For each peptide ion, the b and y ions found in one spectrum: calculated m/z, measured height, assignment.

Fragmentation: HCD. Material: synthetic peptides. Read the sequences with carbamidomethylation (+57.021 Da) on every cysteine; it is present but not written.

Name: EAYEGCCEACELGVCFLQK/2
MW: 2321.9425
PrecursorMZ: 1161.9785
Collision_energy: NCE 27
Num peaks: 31
147.113 12 y1
201.087 11 b2
275.171 23 y2
364.150 9 b3
388.255 22 y3
493.193 6 b4
535.324 24 y4
550.214 2 b5
695.354 87 y5
710.245 8 b6
794.423 16 y6
851.444 100 y7
870.276 11 b7
887.375 2 y14++
915.886 8 y15++
964.528 42 y8
999.318 10 b8
1061.939 21 y17++
1070.355 12 b9
1093.571 31 y9
1230.386 3 b10
1253.602 58 y10
1324.639 52 y11
1359.429 9 b11
1453.681 22 y12
1472.513 6 b12
1613.712 26 y13
1628.603 6 b14
1773.743 12 y14
1830.764 25 y15
1959.807 3 y16

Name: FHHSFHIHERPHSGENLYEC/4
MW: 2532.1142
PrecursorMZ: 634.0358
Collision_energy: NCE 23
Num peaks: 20
179.048 71 y1
265.122 1 b6+++
285.135 17 b2
308.091 20 y2
422.194 4 b3
471.154 3 y3
612.621 2 b15+++
650.635 57 b16+++
688.330 100 b17+++
742.684 25 b18+++
750.336 1 y18+++
781.879 1 b12++
785.698 58 b19+++
793.353 1 b6
814.350 1 y13++
906.437 2 b7
918.427 2 b15++
975.449 14 b16++
1031.991 26 b17++
1113.522 3 b18++

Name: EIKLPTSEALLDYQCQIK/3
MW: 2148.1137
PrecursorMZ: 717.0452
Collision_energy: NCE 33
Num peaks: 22
147.113 24 y1
243.134 7 b2
260.197 11 y2
371.229 10 b3
388.255 5 y3
420.208 5 y6++
449.748 10 b8++
484.313 15 b4
485.266 8 b9++
534.263 3 y8++
541.808 3 b10++
548.286 41 y4
676.345 24 y5
839.408 46 y6
898.488 12 b8
954.435 100 y7
969.525 37 b9
1067.519 51 y8
1082.609 13 b10
1180.603 8 y9
1251.640 5 y10
1310.720 2 b12

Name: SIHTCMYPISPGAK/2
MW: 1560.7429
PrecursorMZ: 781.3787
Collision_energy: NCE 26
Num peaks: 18
147.113 16 y1
201.123 4 b2
338.182 31 b3
372.224 61 y4
439.230 15 b4
459.256 28 y5
495.712 5 b8++
599.261 6 b5
669.393 41 y7
672.807 20 b12++
681.321 100 y12++
730.301 15 b6
832.456 19 y8
893.364 31 b7
1103.501 7 b9
1123.527 33 y10
1190.533 15 b10
1224.575 44 y11

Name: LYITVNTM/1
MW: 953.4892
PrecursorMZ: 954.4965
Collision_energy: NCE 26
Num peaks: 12
251.106 12 y2
277.155 90 b2
365.149 36 y3
390.239 47 b3
464.217 16 y4
491.286 100 b4
565.265 37 y5
590.355 65 b5
678.349 22 y6
704.398 31 b6
805.445 38 b7
841.412 3 y7

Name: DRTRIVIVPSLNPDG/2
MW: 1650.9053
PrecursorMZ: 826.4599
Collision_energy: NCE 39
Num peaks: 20
191.066 9 y2
272.135 5 b2
288.119 100 y3
402.162 12 y4
427.764 19 b7++
477.298 26 b8++
525.825 14 b9++
529.284 4 b4
569.341 46 b10++
625.883 19 b11++
682.904 47 b12++
699.331 7 y7
731.430 16 b13++
741.437 5 b6
768.946 10 y14++
788.944 33 b14++
854.521 7 b7
953.589 8 b8
1137.674 5 b10
1250.758 7 b11

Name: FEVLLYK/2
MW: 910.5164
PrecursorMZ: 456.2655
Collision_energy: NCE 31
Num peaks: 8
147.113 18 y1
277.118 54 b2
310.176 40 y2
376.187 7 b3
423.260 21 y3
536.344 31 y4
635.413 100 y5
764.455 40 y6

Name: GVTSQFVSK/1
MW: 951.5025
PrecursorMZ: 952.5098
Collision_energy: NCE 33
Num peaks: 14
147.113 11 y1
157.097 16 b2
234.145 58 y2
258.145 47 b3
333.213 50 y3
345.177 19 b4
473.235 39 b5
480.282 100 y4
608.340 31 y5
620.304 84 b6
695.372 40 y6
719.372 26 b7
796.420 39 y7
806.404 7 b8

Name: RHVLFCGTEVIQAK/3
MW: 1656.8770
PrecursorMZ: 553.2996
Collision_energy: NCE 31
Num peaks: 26
147.113 30 y1
218.150 20 y2
253.664 20 b4++
294.167 17 b2
327.198 18 b5++
346.208 22 y3
393.236 57 b3
407.213 12 b6++
435.724 6 b7++
459.293 39 y4
486.248 6 b8++
503.255 7 y9++
506.320 100 b4
550.769 12 b9++
558.361 36 y5
653.388 72 b5
687.404 35 y6
788.451 17 y7
813.419 11 b6
845.473 56 y8
870.440 13 b7
971.488 6 b8
1005.503 22 y9
1100.531 3 b9
1152.572 11 y10
1199.599 3 b10

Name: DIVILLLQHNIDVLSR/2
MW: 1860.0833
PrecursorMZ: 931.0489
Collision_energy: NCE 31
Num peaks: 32
175.119 6 y1
229.118 42 b2
262.151 8 y2
328.187 100 b3
375.235 11 y3
441.271 96 b4
474.303 40 y4
477.262 4 y8++
541.291 3 y9++
554.355 78 b5
589.330 11 y5
597.833 11 y10++
654.375 18 y11++
667.439 44 b6
702.414 12 y6
710.917 22 y12++
767.459 23 y13++
780.523 12 b7
816.457 35 y7
816.993 11 y14++
873.535 3 y15++
908.582 1 b8
953.516 87 y8
1045.641 5 b9
1081.575 74 y9
1194.659 79 y10
1272.767 2 b11
1307.743 53 y11
1387.794 7 b12
1420.827 35 y12
1486.863 3 b13
1533.911 10 y13